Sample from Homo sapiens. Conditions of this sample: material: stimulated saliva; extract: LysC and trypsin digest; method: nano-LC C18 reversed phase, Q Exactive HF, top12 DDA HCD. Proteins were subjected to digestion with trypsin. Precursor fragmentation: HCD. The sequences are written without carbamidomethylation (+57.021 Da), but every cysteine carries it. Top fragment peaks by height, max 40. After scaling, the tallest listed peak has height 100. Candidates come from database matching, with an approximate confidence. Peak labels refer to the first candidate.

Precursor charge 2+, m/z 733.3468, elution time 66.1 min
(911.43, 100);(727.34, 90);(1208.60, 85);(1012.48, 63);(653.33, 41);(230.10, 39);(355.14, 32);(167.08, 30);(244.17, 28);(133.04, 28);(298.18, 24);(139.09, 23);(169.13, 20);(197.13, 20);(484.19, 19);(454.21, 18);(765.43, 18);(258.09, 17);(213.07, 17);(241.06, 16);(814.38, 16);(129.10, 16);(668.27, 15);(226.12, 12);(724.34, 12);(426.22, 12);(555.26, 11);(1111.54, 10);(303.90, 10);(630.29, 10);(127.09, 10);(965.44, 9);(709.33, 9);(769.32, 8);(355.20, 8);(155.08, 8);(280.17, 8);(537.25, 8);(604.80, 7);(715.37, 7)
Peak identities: 244.17 (y2) | 630.29 (y5) | 727.34 (y6) | 814.38 (y7) | 911.43 (y8) | 1012.48 (y9) | 1111.54 (y10) | 1208.60 (y11) | 604.80 (y11++) | 653.33 (y12++) | 258.09 (b2) | 355.14 (b3) | 454.21 (b4) | 555.26 (b5) | 129.10 (y1-H2O) | 355.20 (y3-H2O) | 537.25 (b5-H2O) | 133.04 (a1) | 230.10 (a2) | 426.22 (a4) | 724.34 (p-H2O++) | 169.13 (int(PV-CO)) | 197.13 (int(PV)) | 280.17 (int(PVT-H2O)) | 298.18 (int(PVT)) | 484.19 (int(PPCQ(+0.98))) | 668.27 (int(PSPPCQ(+0.98)))
Ranked matches:
* CPPVTPSPPCQ(+0.98)PK (almost certain, 99%)
PTMs: deamidation on Q11
Chemical formula: C63H100N16O20S2
Backbone bonds with an ion: 9 of 12
Observed mass: 1464.679 Da